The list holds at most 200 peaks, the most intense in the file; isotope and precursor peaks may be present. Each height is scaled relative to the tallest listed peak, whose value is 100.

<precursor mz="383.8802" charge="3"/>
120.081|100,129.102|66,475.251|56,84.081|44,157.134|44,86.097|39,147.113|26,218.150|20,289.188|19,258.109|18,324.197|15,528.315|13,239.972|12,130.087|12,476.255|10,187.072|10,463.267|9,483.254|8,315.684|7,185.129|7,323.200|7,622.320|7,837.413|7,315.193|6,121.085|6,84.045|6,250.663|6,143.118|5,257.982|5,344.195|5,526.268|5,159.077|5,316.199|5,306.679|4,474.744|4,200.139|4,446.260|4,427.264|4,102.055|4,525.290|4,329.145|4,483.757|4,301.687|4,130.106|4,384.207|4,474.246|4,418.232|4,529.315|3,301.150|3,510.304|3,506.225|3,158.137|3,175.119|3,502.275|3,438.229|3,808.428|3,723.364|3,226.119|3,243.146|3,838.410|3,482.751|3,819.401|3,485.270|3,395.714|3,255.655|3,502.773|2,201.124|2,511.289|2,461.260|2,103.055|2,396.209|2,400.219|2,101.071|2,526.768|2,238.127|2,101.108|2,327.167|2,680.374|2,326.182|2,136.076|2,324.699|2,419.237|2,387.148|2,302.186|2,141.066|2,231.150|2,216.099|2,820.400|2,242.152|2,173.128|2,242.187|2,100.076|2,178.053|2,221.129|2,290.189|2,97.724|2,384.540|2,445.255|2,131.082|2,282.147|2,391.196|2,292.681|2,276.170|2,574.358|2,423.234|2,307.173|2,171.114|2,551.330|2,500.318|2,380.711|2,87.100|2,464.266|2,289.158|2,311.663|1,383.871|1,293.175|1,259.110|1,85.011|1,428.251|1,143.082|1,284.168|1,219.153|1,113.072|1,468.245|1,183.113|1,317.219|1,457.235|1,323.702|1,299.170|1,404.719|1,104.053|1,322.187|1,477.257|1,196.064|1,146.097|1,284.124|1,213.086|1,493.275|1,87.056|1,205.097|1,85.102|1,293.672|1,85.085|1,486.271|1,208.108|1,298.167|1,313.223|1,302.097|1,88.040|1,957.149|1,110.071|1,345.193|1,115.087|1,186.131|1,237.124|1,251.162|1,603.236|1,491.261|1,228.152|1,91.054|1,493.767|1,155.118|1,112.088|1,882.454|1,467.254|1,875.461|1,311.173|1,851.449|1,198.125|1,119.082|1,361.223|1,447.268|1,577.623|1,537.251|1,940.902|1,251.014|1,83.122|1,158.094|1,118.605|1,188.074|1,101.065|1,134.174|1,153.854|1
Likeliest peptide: AIKNTFGEAAK
Certainty: 99%
Modifications: none
Chemical formula: C51H84N14O16
Calculated monoisotopic mass: 1148.6190 Da
Mass error: -0.2 ppm
Share of listed intensity explained: 71%
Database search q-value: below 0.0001
Measured neutral mass: 1148.619 Da
Assigned peaks: immonium E-H2O 84.045; immonium K-NH3 84.081; immonium K-NH3 13C 85.085; immonium L/I 86.097; immonium N 87.056; immonium L/I 13C 87.100; y2-NH3^2 101.065; immonium K 101.108; immonium E 102.055; internal AA-CO 115.087; immonium F 120.081; immonium F 13C 121.085; y1-H2O 129.102; y1-NH3 130.087; y1-H2O 13C 130.106; internal AA 143.082; y1 147.113; a2 157.134; a2 13C 158.137; internal GE-CO 159.077; b2 185.129; b2 13C 186.131; internal GE 187.072; internal GE 13C 188.074; y2-H2O 200.139; y2-NH3 201.124; internal FG 205.097; internal NT 216.099; y2 218.150; y2 13C 219.153; y5^2 238.127; internal IK 242.187; internal KN 243.146; b5-H2O^2 255.655; internal GEA 258.109; internal GEA 13C 259.110; y3 289.188; y3 13C 290.189; y6^2 311.663; b3 313.223; internal KNT-H2O 326.182; internal GEAA 329.145; internal KNT 344.195; y4-H2O 400.219; y4 418.232; y4 13C 419.237; b4 427.264; y9-H2O^2 474.246; y9-NH3^2 474.744; y5 475.251; y5 13C 476.255; y5 13C2 477.257; y9^2 483.254; y9^2 13C 483.757; internal KNTF 491.261; a5 500.318; b5-H2O 510.304; b5-NH3 511.289; b5 528.315; b5 13C 529.315; y6 622.320; y7 723.364; y8-H2O 819.401; y8-H2O 13C 820.400; y8 837.413; y8 13C 838.410

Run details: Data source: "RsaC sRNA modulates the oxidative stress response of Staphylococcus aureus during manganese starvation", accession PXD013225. In terms of species, the sample is from Staphylococcus aureus. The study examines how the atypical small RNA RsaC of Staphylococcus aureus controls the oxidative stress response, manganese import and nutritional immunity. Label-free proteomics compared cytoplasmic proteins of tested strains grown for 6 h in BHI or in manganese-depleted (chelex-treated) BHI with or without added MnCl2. The sample: material: cytoplasmic proteins; method: label-free nanoLC-MS/MS. Protease for the digest: trypsin.